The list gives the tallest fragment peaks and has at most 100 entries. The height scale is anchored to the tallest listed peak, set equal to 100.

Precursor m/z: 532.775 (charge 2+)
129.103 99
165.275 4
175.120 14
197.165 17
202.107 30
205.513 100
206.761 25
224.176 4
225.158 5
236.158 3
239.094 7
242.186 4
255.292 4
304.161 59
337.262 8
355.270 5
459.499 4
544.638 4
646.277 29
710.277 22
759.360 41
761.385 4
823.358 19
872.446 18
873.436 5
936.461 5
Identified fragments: y1 (175.120), b2-H2O (224.176), b2-NH3 (225.158), b2 (242.186), y2 (304.161), b3-H2O (337.262), b3 (355.270), y6-CH4SO (646.277), y6 (710.277), y7-CH4SO (759.360), b7 (761.385), y7 (823.358), y8-CH4SO (872.446)
Peptide candidates: {"KLIGM[Oxidation]SDER": 0.99}
Modified residues: oxidation on M5; Chemical formula: C43H77N13O16S; Theoretical neutral mass: 1063.5332 Da; Explained intensity: 43%; Bonds covered: 4 of 8; Taxon: Pyrococcus furiosus; Precursor neutral mass: 1063.535 Da; Order not fixed by the main ion series: K1-L2, G4-D7

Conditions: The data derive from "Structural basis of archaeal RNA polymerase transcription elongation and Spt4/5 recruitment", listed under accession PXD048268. Sample: Pyrococcus furiosus. The enzyme used for digestion was trypsin. MS instrument: Q Exactive HF.